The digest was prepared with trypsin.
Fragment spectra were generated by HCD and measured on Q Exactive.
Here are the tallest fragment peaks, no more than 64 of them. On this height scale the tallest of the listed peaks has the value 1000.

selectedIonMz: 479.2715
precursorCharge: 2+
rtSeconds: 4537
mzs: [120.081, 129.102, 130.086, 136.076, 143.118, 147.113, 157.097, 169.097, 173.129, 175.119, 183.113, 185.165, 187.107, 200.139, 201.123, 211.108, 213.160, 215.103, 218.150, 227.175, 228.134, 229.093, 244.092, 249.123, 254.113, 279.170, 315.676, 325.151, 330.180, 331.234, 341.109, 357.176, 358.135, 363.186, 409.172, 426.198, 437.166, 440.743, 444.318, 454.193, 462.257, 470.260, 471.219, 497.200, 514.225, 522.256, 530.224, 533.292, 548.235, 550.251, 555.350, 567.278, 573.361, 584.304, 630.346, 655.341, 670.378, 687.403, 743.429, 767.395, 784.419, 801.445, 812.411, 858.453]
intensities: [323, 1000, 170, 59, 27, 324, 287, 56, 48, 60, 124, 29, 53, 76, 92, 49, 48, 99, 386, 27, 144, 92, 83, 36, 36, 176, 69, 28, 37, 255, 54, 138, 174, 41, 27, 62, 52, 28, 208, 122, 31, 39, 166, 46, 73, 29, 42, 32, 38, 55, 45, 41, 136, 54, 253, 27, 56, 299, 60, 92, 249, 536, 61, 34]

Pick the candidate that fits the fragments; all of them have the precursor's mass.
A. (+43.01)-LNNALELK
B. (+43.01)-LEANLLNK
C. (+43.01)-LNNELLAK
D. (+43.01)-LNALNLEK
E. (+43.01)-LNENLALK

Choice C, (+43.01)-LNNELLAK. The b and y ion matches total 5 for A, 6 for B, 9 for C, 4 for D and 7 for E.

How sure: 90%
What each peak is: 147.113 -> y1; 218.150 -> y2; 331.234 -> y3; 444.318 -> y4; 573.361 -> y5; 687.403 -> y6; 801.445 -> y7; 157.097 -> b1; 514.225 -> b4; 130.086 -> y1-NH3; 200.139 -> y2-H2O; 201.123 -> y2-NH3; 555.350 -> y5-H2O; 670.378 -> y6-NH3; 784.419 -> y7-NH3; 254.113 -> b2-NH3; 497.200 -> b4-NH3; 129.102 -> a1; 227.175 -> int(LL); 229.093 -> int(NN); 244.092 -> int(NE); 357.176 -> int(NEL); 358.135 -> int(NNE); 470.260 -> int(NELL); 471.219 -> int(NNEL)